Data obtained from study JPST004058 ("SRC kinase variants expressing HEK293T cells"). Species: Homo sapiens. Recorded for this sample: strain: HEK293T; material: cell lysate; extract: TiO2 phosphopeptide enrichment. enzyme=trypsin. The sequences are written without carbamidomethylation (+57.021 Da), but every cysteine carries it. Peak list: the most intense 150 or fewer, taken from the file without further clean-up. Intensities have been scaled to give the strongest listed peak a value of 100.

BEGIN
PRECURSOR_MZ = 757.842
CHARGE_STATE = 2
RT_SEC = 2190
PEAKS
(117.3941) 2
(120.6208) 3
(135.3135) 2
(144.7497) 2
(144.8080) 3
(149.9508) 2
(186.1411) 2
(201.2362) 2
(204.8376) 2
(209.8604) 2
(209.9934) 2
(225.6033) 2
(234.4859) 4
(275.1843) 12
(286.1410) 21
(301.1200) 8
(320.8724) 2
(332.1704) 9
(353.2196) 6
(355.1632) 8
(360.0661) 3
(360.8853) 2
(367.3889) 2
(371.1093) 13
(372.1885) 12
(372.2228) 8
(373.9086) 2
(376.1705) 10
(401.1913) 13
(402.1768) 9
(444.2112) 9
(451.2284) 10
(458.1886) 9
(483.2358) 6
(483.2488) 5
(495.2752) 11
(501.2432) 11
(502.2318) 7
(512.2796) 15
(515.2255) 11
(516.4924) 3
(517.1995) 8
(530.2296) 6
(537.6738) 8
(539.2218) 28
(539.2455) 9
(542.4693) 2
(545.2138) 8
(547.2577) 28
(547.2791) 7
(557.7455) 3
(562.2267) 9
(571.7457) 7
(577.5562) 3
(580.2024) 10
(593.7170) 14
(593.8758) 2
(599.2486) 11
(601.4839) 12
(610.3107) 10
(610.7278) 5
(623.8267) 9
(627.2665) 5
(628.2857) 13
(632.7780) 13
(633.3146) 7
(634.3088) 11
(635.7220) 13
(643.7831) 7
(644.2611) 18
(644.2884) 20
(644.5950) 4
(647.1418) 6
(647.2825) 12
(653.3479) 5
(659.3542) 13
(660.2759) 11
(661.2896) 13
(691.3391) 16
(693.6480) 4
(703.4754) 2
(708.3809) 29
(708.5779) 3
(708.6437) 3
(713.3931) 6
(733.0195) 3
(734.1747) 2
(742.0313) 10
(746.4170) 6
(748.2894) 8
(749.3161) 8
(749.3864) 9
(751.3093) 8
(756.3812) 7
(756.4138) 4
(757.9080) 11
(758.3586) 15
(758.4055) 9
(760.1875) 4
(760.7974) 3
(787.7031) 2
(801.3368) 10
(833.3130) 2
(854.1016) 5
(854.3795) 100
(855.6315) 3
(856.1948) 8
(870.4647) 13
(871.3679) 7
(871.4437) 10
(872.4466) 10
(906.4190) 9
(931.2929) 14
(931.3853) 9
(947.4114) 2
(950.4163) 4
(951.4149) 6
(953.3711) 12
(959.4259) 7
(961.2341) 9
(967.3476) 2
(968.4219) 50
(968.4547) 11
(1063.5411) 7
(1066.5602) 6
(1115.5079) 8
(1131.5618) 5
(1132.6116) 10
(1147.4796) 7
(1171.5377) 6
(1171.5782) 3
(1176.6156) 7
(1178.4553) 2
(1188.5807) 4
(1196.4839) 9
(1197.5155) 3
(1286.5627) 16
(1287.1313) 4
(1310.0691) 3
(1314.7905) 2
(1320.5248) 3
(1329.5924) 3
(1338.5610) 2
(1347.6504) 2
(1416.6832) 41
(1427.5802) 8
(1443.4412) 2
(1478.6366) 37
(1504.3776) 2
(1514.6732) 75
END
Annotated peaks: 372.2228 y3 +PQK | 539.2218 y4 +S(+79.97) | 854.3795 y7 +PFA | 968.4219 y8 +N | 1115.5079 y9 +F | 1286.5627 y11 +GN | 643.7831 y11 2+ | 286.1410 b3 +VEG | 547.2577 b5 +NF | 661.2896 b6 +N | 512.2796 y5-H3PO4 | 659.3542 y6-H3PO4 | 950.4163 y8-H2O | 951.4149 y8-NH3 | 1131.5618 y10-H3PO4 | 1188.5807 y11-H3PO4 | 530.2296 b5-NH3 | 644.2611 b6-NH3 | 959.4259 b9-NH3 | 749.3161 p-NH3 2+ | 1514.6732 p
Peptide call: VEGNFNPFAS(+79.97)PQK
Certainty: firm, 99%
Formula: C65H96N17O23P; Backbone bonds with an ion: 7 of 12; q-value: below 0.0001; Protein: Protein ILRUN (ILRUN, Q9H6K1); Residues: 206-218; Organism: Homo sapiens; Order not shown by the fragments: V1-E2, P7-A9, P11-K13